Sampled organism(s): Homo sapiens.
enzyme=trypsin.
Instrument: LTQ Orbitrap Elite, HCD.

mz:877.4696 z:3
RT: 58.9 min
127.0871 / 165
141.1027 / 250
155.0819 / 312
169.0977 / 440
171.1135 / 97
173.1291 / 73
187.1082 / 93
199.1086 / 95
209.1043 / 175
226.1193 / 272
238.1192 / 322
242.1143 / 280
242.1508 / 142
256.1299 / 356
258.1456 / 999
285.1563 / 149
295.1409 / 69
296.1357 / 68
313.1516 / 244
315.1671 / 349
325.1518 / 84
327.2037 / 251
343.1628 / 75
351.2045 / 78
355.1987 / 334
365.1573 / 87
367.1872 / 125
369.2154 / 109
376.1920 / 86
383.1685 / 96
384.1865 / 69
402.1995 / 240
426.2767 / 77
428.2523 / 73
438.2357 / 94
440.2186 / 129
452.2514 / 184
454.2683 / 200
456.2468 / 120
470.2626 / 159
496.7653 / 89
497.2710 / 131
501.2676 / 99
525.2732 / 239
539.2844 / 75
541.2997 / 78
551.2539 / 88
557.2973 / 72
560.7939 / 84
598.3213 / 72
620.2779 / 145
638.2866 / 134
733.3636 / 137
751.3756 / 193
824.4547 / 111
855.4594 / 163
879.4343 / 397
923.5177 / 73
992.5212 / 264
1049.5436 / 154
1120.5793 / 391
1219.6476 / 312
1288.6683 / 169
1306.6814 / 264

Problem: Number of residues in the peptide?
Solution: Residues: 29.

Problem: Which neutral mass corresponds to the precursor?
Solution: M = (m/z − 1.00728) × 3 = 2629.387 Da.

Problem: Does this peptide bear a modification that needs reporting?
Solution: Negative.

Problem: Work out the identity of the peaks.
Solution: y3 (258.15), internal PA (169.10), b9 (879.43), b12 (1120.58), internal SPA (256.13), y4 (315.17), internal AVSP (355.20), internal SPA-18 (238.12), internal PG (155.08), b13 (1219.65), internal SPG (242.11), internal GPA (226.12), b10 (992.52), b14 (1306.68), internal PA-28 (141.10), internal SGPA (313.15), y5 (402.20), b11(2+) (525.27), internal PTGVV (454.27), b8 (751.38), b2 (209.10), b14-18 (1288.67), internal PG-28 (127.09), y10 (855.46), internal PGTLT (470.26), b11 (1049.54), b7-18 (620.28), internal LQ (242.15), b8-18 (733.36), b7 (638.29), internal PASLQ (497.27), b9(2+) (440.22), b8-18(2+) (367.19), internal PASL (369.22), y6 (501.27), internal LG (171.11), b4 (383.17), internal TP (199.11), internal VS (187.11), b10(2+) (496.77), b6 (551.25), b4-18 (365.16), b8(2+) (376.19), b12(2+) (560.79), internal PTGVVS (541.30), internal SSPA (343.16), y5-18 (384.19), b3 (296.14)

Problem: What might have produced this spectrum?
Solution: AHSSPASLQLGAVSPGTLTPTGVVSGPAA
Confidence in the match: 0.99
Next best: none in contention

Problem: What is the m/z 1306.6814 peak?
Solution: The peak at m/z 1306.6814 comes from b14, that is, the first 14 residues (AHSSPASLQLGAVS), charge 1+.